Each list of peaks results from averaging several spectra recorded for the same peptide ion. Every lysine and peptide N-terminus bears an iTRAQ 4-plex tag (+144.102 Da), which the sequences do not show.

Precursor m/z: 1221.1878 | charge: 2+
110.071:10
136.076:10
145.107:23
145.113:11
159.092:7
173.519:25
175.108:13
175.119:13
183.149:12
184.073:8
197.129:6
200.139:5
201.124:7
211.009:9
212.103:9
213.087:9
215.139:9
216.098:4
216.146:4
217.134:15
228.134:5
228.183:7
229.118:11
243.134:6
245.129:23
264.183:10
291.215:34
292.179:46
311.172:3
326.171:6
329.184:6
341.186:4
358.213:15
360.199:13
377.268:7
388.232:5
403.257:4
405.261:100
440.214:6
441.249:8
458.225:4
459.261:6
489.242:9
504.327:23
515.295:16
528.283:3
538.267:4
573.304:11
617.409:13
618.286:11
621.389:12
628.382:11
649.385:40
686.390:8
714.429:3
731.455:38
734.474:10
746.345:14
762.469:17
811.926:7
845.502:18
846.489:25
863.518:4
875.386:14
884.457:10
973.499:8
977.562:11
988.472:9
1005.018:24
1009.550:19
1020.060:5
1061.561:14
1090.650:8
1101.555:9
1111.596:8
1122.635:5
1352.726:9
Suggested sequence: FLPFLTNIETLYNNLVNK 99%
Modified residues: only the fixed ones; Molecular formula: C110[13C]6H181N25[15N]2O30; Monoisotopic mass: 2440.3610 Da; Protein: Merozoite surface protein 1 (MSP1, Q8I0U8); Organism: Plasmodium falciparum; Order not shown by the fragments: P3-F4, E9-Y12, V16-N17
Annotation:
  291.215 y1
  504.327 y3
  617.409 y4
  731.455 y5
  845.502 y6
  292.179 b1
  405.261 b2
  649.385 b4
  762.469 b5
  863.518 b6
  977.562 b7
  1090.650 b8
  388.232 y2-NH3
  714.429 y5-NH3
  264.183 a1
  377.268 a2
  621.389 a4
  734.474 a5
  311.172 internal LTN-H2O
  329.184 internal LTN
  358.213 internal LPF
  441.249 internal NNLV
  458.225 internal TNIE
  459.261 internal PFLT
  573.304 internal PFLTN
  686.390 internal PFLTNI
  136.076 imm Y
  145.107 intact tag

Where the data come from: The sample material stems from Plasmodium falciparum. Note that fragmentation was by HCD.